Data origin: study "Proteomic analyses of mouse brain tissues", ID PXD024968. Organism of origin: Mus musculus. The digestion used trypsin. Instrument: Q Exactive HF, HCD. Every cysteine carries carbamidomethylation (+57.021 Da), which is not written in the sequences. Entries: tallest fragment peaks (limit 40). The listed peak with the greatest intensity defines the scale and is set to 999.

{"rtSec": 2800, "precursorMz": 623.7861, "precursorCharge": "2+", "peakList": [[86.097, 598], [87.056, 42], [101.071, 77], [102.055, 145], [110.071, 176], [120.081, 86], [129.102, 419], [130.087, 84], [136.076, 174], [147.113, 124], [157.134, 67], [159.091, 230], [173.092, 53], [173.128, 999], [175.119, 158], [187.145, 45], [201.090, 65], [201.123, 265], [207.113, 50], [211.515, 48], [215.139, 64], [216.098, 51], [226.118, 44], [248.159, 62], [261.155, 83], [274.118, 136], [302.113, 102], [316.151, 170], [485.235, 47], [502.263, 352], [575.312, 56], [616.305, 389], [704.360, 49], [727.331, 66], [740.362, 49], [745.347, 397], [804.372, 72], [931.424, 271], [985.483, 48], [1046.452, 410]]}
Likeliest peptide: SLDWENPTER, probability 99%
Modified residues: none
Molecular formula: C53H79N15O20
Precursor mass error: -4.0 ppm
Species: Mus musculus
Precursor neutral mass: 1245.558 Da
Residues whose order the peaks leave open: S1-L2, P7-E9
Labelled peaks:
86.097	immonium L/I
87.056	immonium N
102.055	immonium E
159.091	immonium W
173.128	a2
175.119	y1
201.123	b2
274.118	int(DW-CO)
302.113	int(DW)
316.151	b3
485.235	y4-NH3
502.263	y4
616.305	y5
727.331	y6-H2O
745.347	y6
931.424	y7
1046.452	y8